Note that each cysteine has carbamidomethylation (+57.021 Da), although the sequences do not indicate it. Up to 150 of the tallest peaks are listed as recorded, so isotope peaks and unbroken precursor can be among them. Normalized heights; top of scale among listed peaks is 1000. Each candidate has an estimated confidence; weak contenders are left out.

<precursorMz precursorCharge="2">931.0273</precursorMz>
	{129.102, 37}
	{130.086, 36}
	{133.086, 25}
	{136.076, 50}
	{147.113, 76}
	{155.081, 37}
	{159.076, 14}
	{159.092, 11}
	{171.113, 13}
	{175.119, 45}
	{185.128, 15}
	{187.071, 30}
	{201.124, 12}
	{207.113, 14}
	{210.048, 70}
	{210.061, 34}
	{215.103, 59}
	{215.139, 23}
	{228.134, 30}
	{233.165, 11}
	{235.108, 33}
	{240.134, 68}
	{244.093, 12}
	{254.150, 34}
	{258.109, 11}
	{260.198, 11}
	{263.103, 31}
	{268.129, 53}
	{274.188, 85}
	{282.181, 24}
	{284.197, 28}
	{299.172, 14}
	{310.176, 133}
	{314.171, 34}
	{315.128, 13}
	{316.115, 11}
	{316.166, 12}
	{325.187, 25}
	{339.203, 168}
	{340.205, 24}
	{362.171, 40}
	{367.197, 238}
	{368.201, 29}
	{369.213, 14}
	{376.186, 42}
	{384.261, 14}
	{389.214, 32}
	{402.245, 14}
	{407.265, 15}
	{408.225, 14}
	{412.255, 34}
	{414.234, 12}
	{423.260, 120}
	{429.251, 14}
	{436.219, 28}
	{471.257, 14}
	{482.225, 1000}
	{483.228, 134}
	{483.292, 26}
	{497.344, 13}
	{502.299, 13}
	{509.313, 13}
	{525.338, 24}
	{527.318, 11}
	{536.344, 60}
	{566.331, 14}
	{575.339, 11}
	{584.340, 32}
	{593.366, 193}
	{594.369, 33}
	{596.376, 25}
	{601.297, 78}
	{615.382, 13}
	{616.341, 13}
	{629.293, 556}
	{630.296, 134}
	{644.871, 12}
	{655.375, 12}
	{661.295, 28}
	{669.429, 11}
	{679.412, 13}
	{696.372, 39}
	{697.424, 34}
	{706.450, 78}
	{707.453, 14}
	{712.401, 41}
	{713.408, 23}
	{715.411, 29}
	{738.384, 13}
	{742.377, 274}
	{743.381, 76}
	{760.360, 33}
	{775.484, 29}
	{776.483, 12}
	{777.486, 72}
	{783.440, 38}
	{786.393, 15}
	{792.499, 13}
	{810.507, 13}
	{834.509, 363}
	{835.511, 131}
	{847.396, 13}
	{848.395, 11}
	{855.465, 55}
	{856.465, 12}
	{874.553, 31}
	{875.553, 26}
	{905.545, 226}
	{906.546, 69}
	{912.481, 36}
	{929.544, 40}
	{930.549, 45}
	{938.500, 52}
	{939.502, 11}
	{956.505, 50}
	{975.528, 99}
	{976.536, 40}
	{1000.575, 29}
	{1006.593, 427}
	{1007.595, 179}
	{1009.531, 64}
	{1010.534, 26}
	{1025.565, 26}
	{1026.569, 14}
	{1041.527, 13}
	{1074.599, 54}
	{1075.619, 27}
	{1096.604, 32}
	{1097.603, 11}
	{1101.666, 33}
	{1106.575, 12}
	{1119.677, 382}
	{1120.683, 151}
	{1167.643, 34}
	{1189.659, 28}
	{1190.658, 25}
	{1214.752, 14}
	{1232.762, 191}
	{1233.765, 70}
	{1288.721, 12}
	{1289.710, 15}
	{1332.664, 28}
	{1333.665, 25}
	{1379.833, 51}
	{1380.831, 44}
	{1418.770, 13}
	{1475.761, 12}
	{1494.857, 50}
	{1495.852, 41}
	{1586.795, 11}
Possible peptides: {"[Gln->pyro-Glu]-QGVVDFLLTAGAIGLLYK": 0.99}
PTMs: cyclisation to pyroglutamate on the N-terminus; Elemental formula: C89H141N19O24; Theoretical neutral mass: 1860.0397 Da; Backbone bonds with an ion: 15 of 17; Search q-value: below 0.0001; From protein: L-serine dehydratase (sdaA, Q0K5P2); Order not fixed by the main ion series: Q1-V3
Fragment matches: 482.225 -> b_5, 629.293 -> b_6, 1006.593 -> y_10, 1119.677 -> y_11, 834.509 -> y_8, 742.377 -> b_7, 367.197 -> b_4, 905.545 -> y_9, 593.366 -> y_5, 1232.762 -> y_12, 1007.595 -> y_10 13C, 339.203 -> a_4, 1120.683 -> y_11 13C, 483.228 -> b_5 13C, 630.296 -> b_6 13C, 310.176 -> y_2, 835.511 -> y_8 13C, 423.260 -> y_3, 601.297 -> a_6, 706.450 -> y_6, 147.113 -> y_1, 743.381 -> b_7 13C, 777.486 -> y_7, 1233.765 -> y_12 13C, 906.546 -> y_9 13C, 240.134 -> a_3, 1009.531 -> b_10-H2O, 536.344 -> y_4, 215.103 -> internal-VD, 855.465 -> b_8, 268.129 -> b_3, 938.500 -> b_9-H2O, 1379.833 -> y_13, 1494.857 -> y_14, 956.505 -> b_9, 136.076 -> imm Y, 1380.831 -> y_13 13C, 376.186 -> internal-DFL, 1495.852 -> y_14 13C, 362.171 -> internal-VDF, 129.102 -> y_1-H2O, 130.086 -> y_1-NH3, 314.171 -> internal-VVD, 1101.666 -> y_11-H2O, 235.108 -> internal-DF-CO, 594.369 -> y_5 13C, 263.103 -> internal-DF, 368.201 -> b_4 13C, 284.197 -> internal-IGL, 1010.534 -> b_10-H2O 13C, 340.205 -> a_4 13C, 215.139 -> internal-LT, 185.128 -> internal-AI, 1214.752 -> y_12-H2O, 299.172 -> internal-GAIG, 707.453 -> y_6 13C, 171.113 -> internal-IG, 856.465 -> b_8 13C, 939.502 -> b_9-H2O 13C

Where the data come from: Sample from Cupriavidus necator H16. Experimental condition: strain: H16 (DSM 428); genome: GCA_000009285.2; material: whole cells; setting: chemostat steady state; medium: minimal medium, ammonium limitation (fructose carbon source); dilution rate: 0.20 per hour. Digestion was done with trypsin. The instrument in this experiment was Q Exactive HF; ions were fragmented by HCD.